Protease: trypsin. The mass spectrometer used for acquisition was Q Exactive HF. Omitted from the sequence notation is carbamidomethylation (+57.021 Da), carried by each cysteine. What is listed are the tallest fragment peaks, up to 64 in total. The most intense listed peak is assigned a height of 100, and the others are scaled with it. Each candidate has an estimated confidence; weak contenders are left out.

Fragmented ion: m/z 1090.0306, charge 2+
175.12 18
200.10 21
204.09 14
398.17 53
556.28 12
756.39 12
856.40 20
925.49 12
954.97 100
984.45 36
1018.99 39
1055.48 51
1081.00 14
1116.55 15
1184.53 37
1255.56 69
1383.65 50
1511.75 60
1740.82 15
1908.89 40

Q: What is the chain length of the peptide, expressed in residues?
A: A total of 24 residues.

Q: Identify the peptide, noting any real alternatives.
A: AAGAPAGGDKKAEAGAGGGEFSFR
Match confidence: 99%

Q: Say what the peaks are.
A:
954.97 y20++
1255.56 y13
1511.75 y15
398.17 int. PAGGD
1055.48 y11
1383.65 y14
1908.89 y20
1018.99 y22++
1184.53 y12
984.45 y10
200.10 b3
856.40 y8
175.12 y1
1740.82 y18
556.28 y4
756.39 y15++

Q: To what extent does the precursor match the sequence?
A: Computed m/z 1090.0300, giving +0.6 ppm error.

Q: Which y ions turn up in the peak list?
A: y1, y4, y8, y10, y11, y12, y13, y14, y15, y18, y20 and y22.

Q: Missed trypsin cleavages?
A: Missed cleavage count: 2; located after K10 and K11.